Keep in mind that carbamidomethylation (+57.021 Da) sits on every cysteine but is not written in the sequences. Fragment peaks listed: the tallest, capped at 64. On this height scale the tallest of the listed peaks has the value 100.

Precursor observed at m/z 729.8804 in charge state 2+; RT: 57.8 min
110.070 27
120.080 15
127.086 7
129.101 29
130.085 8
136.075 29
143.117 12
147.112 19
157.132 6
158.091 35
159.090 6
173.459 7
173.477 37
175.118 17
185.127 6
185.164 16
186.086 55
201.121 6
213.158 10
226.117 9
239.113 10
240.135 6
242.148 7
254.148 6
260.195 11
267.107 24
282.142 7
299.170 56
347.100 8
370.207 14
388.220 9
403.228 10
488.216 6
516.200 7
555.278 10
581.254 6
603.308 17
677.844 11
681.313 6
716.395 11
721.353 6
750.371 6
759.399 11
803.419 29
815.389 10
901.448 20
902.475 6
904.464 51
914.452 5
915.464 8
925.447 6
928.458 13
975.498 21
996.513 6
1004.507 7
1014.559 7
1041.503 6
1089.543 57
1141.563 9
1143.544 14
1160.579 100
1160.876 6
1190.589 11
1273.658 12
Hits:
  NAIANATSLAEVER 99%
PTMs: none | Calculated monoisotopic mass: 1457.7474 Da | Cleavages seen: 10 of 13 | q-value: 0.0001 | Precursor neutral mass: 1457.746 Da | Residues the ladder does not order: N1-A2, A10-E11, V12-E13
Marked peaks:
110.070 27 none
120.080 15 none
127.086 7 none
129.101 29 none
130.085 8 none
136.075 29 none
143.117 12 none
147.112 19 none
157.132 6 AI-28 internal
158.091 35 a2
159.090 6 none
173.459 7 none
173.477 37 none
175.118 17 y1
185.127 6 AI internal
185.164 16 none
186.086 55 b2
201.121 6 SL internal
213.158 10 none
226.117 9 none
239.113 10 none
240.135 6 none
242.148 7 none
254.148 6 none
260.195 11 none
267.107 24 none
282.142 7 b3-17
299.170 56 b3
347.100 8 none
370.207 14 b4
388.220 9 none
403.228 10 y3
488.216 6 none
516.200 7 none
555.278 10 b6
581.254 6 none
603.308 17 y5
677.844 11 none
681.313 6 none
716.395 11 y6
721.353 6 prec-17(2+)
750.371 6 none
759.399 11 none
803.419 29 y7
815.389 10 none
901.448 20 none
902.475 6 none
904.464 51 y8
914.452 5 none
915.464 8 none
925.447 6 none
928.458 13 none
975.498 21 y9
996.513 6 none
1004.507 7 none
1014.559 7 none
1041.503 6 none
1089.543 57 y10
1141.563 9 none
1143.544 14 y11-17
1160.579 100 y11
1160.876 6 none
1190.589 11 none
1273.658 12 y12

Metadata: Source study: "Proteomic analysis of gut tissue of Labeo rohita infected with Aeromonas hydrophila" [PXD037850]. The sample is from Labeo rohita. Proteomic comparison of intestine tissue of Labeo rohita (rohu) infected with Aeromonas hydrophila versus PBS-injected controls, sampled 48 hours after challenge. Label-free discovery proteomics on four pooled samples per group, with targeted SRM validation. Experimental condition: material: intestine tissue; treatment: vehicle (PBS injection); time: 48 hours post infection. Proteins were proteolysed with trypsin. The spectra come from Orbitrap Fusion, and fragmentation was by HCD.